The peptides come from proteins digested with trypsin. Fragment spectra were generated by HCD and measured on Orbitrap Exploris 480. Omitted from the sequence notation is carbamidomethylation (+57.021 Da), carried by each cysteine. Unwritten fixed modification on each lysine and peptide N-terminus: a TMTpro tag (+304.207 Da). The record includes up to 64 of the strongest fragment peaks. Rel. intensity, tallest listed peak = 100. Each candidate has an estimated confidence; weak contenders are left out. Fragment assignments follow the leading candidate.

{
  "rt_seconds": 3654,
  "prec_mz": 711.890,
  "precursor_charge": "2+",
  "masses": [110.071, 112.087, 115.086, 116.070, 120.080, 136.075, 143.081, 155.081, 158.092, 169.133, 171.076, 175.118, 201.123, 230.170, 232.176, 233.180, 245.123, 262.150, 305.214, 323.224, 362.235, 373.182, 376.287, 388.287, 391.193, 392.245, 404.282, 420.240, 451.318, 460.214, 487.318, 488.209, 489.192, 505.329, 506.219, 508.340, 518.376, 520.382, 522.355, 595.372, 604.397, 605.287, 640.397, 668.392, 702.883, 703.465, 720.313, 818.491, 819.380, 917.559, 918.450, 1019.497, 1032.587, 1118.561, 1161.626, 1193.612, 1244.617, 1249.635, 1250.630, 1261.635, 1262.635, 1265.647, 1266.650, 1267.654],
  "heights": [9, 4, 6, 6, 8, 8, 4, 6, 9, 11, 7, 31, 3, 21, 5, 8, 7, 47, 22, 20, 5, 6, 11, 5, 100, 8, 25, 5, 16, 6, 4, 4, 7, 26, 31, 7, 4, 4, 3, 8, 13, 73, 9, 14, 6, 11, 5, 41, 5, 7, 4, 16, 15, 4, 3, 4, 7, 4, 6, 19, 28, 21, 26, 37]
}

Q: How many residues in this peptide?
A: 10 amino acid residues.

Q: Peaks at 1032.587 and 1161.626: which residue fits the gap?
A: The two peaks differ by 129.039; this matches glutamate (E), residue mass 129.043.

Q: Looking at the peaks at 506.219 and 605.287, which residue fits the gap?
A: The gap equals 99.068 and corresponds to valine (V), which has a residue mass of 99.068.

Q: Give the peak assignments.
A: 175.12 = y_1 +R | 262.15 = y_2 +S | 391.19 = y_3 +E | 506.22 = y_4 +N(+0.98) | 605.29 = y_5 +V | 720.31 = y_6 +D | 819.38 = y_7 +V | 918.45 = y_8 +V | 1019.50 = y_9 +T | 404.28 = b_1 +V | 505.33 = b_2 +T | 604.40 = b_3 +V | 703.47 = b_4 +V | 818.49 = b_5 +D | 917.56 = b_6 +V | 1032.59 = b_7 +N(+0.98) | 1161.63 = b_8 +E | 158.09 = y_1-NH3 | 245.12 = y_2-NH3 | 373.18 = y_3-H2O | 488.21 = y_4-H2O | 489.19 = y_4-NH3 | 487.32 = b_2-H2O | 376.29 = a_1 | 702.88 = precursor-H2O^2 | 201.12 = int. TV | 112.09 = Imm-R-NH3 | 305.21 = intact tag

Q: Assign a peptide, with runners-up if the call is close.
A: VTVVDVN(+0.98)ESR
Assignment confidence: 0.99

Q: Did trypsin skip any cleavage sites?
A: None were missed.

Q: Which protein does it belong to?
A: UDP-glucose 6-dehydrogenase (UGDH, O60701), residues 32 to 41.